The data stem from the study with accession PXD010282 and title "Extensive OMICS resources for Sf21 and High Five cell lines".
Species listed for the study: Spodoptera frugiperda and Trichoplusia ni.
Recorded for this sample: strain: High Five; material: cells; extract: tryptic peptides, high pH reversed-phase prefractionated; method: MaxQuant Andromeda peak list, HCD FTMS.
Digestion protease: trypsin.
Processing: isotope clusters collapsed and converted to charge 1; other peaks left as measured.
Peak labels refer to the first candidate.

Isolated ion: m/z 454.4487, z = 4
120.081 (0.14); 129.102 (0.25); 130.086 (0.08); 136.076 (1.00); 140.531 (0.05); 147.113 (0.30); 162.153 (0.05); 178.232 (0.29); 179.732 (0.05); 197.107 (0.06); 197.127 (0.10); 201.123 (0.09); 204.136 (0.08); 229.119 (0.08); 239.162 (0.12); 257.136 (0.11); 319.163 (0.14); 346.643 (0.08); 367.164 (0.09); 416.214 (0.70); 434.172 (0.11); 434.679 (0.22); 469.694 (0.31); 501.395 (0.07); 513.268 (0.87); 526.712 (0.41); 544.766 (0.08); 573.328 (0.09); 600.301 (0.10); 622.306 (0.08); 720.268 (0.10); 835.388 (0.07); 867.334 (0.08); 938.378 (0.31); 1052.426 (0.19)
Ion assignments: 147.113 y1 +K | 319.163 y3 +GD | 416.214 y4 +P | 513.268 y5 +P | 257.136 y5++ | 600.301 y6 +S | 720.268 b7 | 867.334 b8 +F | 434.172 b8++ | 938.378 b9 +A | 469.694 b9++ | 1052.426 b10 +N | 526.712 b10++ | 129.102 y1-H2O | 130.086 y1-NH3 | 367.164 PPGD internal | 120.081 immonium F | 136.076 immonium Y
Candidates: {"DDGHHSAFANYSPPGDK": 0.99}
Modifications: none | Chemical formula: C78H107N23O28 | Share of listed intensity explained: 76% | Organism: Trichoplusia ni | Stretches of unproven order: D1-A7, G15-D16